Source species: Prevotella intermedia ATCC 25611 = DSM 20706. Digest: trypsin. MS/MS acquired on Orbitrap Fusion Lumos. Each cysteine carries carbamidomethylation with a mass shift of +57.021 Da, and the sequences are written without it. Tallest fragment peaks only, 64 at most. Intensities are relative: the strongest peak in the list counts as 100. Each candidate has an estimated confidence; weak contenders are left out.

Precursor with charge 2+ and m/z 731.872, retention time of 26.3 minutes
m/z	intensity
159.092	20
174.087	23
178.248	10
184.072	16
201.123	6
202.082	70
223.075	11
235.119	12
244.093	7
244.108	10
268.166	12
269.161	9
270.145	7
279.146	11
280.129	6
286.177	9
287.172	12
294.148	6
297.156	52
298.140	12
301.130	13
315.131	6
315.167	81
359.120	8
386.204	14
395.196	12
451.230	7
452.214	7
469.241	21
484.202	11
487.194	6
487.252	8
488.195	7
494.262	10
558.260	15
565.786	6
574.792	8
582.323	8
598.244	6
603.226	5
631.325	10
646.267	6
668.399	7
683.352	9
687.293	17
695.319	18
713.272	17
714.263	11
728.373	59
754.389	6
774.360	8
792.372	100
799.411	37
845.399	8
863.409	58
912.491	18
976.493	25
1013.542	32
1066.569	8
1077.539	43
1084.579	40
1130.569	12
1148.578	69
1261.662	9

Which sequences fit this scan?
NSIATIAPHYTM(+15.99)K (99%)

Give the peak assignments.
a2 (174.087), b2-H2O (184.072), SI internal (201.123), b2 (202.082), PH internal (235.119), IAT-H2O internal (268.166), IAT internal (286.177), a3 (287.172), y2 (294.148), b3-H2O (297.156), b3-NH3 (298.140), HY internal (301.130), b3 (315.167), b4 (386.204), y3 (395.196), b5-H2O (469.241), b5 (487.252), y4-CH4SO (494.262), y4 (558.260), y10-H2O^2 (565.786), y10^2 (574.792), b6-H2O (582.323), PHYTM(+15.99) internal (646.267), y5 (695.319), y6-CH4SO (728.373), y6-H2O (774.360), y6 (792.372), y7-CH4SO (799.411), y7-H2O (845.399), y7 (863.409), y8-CH4SO (912.491), y8 (976.493), y9-CH4SO (1013.542), y9 (1077.539), y10-CH4SO (1084.579), y10-H2O (1130.569), y10 (1148.578), y11 (1261.662)

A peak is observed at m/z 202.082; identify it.
The ion b2 accounts for m/z 202.082: the first 2 residues (NS), charge 1+.

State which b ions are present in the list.
b2, b3, b4 and b5.

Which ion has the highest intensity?
What appears at m/z 792.372 is y6, namely the last 6 residues (PHYTMK), charge 1+.

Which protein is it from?
Alpha-glucan phosphorylase (CLI71_10530, A0A2A6ECZ4), residues 687 to 699 (other genes whose proteins hold it: 12).